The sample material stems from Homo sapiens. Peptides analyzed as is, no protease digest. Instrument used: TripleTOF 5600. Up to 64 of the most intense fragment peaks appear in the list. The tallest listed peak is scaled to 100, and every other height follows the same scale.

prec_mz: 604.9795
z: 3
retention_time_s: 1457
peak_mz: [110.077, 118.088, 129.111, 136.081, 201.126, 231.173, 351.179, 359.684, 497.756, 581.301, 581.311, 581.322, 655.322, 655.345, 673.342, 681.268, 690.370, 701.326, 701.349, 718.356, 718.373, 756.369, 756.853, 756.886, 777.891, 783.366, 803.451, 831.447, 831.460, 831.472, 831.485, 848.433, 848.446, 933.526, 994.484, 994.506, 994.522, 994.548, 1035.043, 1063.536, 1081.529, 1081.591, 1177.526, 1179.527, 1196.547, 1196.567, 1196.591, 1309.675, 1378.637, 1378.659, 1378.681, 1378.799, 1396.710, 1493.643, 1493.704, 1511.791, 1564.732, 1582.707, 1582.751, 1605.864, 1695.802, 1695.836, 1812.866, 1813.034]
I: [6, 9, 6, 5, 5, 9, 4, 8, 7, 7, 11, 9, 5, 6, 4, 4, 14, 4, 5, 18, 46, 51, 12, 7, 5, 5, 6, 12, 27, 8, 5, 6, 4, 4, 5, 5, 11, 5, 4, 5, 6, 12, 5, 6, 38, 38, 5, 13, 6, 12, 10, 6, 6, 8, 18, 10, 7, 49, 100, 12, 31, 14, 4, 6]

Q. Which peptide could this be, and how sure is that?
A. NPRVNHLYSDLSDALV
Chance of being right: 0.99

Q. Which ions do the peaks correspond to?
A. 1582.751 [b14]; 756.369 [b13(2+)]; 718.373 [b6]; 831.460 [b7]; 1493.704 [b13-H2O]; 1695.836 [b15]; 1309.675 [b11]; 581.311 [b5]; 994.522 [b8]; 1378.681 [b12-H2O]; 118.088 [y1]; 231.173 [y2]; 359.684 [b6(2+)]; 1564.732 [b14-H2O]; 497.756 [b8(2+)]; 848.433 [b15(2+)]; 1396.710 [b12]; 655.345 [b11(2+)]; 701.349 [b6-NH3]; 1063.536 [b9-H2O]; 1196.591 [b10]; 783.366 [b14-NH3(2+)]; 201.126 [int. LS]; 351.179 [b3-NH3]

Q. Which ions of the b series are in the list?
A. b5, b6, b7, b8, b10, b11, b12, b13, b14 and b15.

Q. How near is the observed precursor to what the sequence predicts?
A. Error 0.0 ppm vs. calculated m/z 604.9795.